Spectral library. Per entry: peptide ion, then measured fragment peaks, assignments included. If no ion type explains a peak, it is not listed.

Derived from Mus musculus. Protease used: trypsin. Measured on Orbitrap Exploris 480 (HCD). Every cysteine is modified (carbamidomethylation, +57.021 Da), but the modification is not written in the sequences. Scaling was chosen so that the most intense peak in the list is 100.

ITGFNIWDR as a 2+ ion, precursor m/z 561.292
120.081  32 imm(F), 175.119  20 y1, 187.144  43 a2, 215.139  26 b2, 454.228  44 y7 2+, 476.225  25 y3, 589.310  12 y4, 703.353  29 y5
850.427  12 y6, 907.442  100 y7, 1008.489  61 y8
Confidence: confident

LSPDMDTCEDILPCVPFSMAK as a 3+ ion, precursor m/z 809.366
120.081  7 imm(F), 129.102  5 y1-H2O, 130.087  3 y1-NH3, 147.113  7 y1, 173.128  4 a2, 201.123  9 b2, 258.091  16 PC internal, 340.678  4 y6 2+
357.158  12 PCV internal, 405.110  4 CED internal, 436.220  3 y4, 459.154  9 PDMD internal, 506.156  6 DTCE internal, 518.751  63 y9 2+, 534.239  4 PFSMA internal, 544.245  6 b5
575.296  4 y10 2+, 659.273  5 b6, 680.344  48 y6, 760.320  3 b7, 779.412  13 y7, 939.442  9 y8, 1036.496  100 y9, 1049.392  4 b9
1146.398  5 b10-H2O, 1149.582  6 y10, 1164.414  35 b10, 1259.503  7 b11-H2O, 1277.495  14 b11
Confidence: confident

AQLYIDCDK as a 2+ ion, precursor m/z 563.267
129.102  8 y1-H2O, 130.086  3 y1-NH3, 136.076  10 imm(Y), 147.113  6 y1, 172.108  6 a2, 183.076  38 b2-NH3, 200.103  100 b2, 249.160  10 LY-CO internal
262.140  5 y2, 276.064  3 DC internal, 277.154  8 LY internal, 296.161  3 b3-NH3, 313.187  17 b3, 391.092  4 DCD internal, 392.184  2 YID internal, 422.171  19 y3
504.178  3 IDCD internal, 518.741  7 y8-H2O 2+, 537.198  36 y4, 650.281  41 y5, 813.344  65 y6, 926.428  87 y7, 1037.464  13 y8-NH3
Confidence: confident